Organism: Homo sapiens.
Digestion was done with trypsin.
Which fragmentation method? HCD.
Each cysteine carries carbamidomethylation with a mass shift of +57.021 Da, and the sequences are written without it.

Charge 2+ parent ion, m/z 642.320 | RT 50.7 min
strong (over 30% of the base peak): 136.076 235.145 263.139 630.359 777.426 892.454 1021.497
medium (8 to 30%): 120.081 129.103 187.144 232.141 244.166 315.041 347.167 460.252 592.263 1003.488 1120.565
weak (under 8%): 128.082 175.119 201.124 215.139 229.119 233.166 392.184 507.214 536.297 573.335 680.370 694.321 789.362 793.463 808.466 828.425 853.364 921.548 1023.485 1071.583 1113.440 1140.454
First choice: YVEN[+0.9840]FGLIDGR
Estimated confidence: 0.99
Elemental formula: C58H86N14O19 | From protein: Signal peptidase complex subunit 2 (SPCS2, Q15005) | Protein positions: 74-84 | Taxon: Homo sapiens | Precursor neutral mass: 1282.625 Da | Residues the ladder does not order: none
Fragment annotation: immonium F 120.081, immonium Y 136.076, y1 175.119, int(VE-CO) 201.124, int(VE) 229.119, y2 232.141, a2 235.145, b2 263.139, y3 347.167, b3 392.184, y4 460.252, b4 507.214, y5 573.335, y6 630.359, y7 777.426, y8 892.454, y9-H2O 1003.488, y9 1021.497, y10 1120.565